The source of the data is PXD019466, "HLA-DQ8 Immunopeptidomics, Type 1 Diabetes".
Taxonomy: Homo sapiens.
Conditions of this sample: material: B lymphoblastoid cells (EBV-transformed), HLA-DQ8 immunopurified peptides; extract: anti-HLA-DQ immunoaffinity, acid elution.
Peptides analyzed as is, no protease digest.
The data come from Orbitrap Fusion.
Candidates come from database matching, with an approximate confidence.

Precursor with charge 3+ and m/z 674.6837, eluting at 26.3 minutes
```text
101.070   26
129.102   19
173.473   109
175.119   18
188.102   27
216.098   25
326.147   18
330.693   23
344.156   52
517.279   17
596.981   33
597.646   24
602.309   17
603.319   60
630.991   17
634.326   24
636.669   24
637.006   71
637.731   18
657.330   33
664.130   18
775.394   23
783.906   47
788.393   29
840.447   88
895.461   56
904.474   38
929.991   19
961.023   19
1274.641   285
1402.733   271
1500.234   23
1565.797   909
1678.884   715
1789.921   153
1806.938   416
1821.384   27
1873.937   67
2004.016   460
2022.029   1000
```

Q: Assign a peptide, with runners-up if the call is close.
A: NTQIYKAQAQTDRESLR 99%

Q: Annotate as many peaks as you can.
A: 2022.029 is parent | 1565.797 is y13 | 1678.884 is y14 | 1806.938 is y15 | 1274.641 is y11 | 1402.733 is y12 | 1789.921 is y15-NH3 | 895.461 is y15-NH3^2 | 344.156 is b3 | 188.102 is a2 | 101.070 is imm Q | 216.098 is b2 | 636.669 is y16^3 | 330.693 is y5^2 | 175.119 is y1 | 326.147 is b3-H2O | 602.309 is y10^2